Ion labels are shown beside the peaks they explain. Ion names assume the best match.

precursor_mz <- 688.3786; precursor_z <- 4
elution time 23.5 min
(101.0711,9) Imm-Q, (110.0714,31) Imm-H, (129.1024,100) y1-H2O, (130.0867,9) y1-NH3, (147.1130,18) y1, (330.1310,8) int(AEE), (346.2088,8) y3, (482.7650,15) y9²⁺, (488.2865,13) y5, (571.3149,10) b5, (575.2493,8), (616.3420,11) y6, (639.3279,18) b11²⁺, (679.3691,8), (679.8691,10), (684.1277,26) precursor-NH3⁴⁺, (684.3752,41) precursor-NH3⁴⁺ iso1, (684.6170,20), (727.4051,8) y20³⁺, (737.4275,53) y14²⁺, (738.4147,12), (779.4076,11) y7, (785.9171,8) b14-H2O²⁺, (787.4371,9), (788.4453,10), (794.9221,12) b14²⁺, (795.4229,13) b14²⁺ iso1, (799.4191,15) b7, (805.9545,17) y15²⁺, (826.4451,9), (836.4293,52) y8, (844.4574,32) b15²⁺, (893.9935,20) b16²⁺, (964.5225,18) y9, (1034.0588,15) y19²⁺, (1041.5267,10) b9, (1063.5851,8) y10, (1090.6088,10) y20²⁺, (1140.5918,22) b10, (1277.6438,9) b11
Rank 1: KAEELLDQNVHPTIVVKGYQAAAQK (0.99)
PTMs: none; Theoretical neutral mass: 2749.4763 Da; Precursor mass error: +3.3 ppm; Share of listed intensity explained: 88%; Cleavages seen: 15 of 24; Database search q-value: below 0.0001; Measured neutral mass: 2749.485 Da; Order taken from the database: K1-L5, Q8-N9, P12-I14, A23-Q24

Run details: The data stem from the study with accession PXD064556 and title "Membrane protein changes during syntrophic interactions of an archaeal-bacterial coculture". The study covers Nitratidesulfovibrio vulgaris str. Hildenborough and Methanococcus maripaludis S2. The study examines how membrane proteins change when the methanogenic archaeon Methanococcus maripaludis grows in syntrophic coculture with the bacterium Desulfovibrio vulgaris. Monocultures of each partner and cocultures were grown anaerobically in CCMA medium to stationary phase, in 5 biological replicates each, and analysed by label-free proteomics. Recorded for this sample: treatment: monoculture; material: whole cells; medium: CCMA medium, anaerobic, 37 °C; time: stationary phase. Enzyme used for proteolysis: trypsin. The measurements used Orbitrap Exploris 480 as the mass spectrometer and HCD for fragmentation.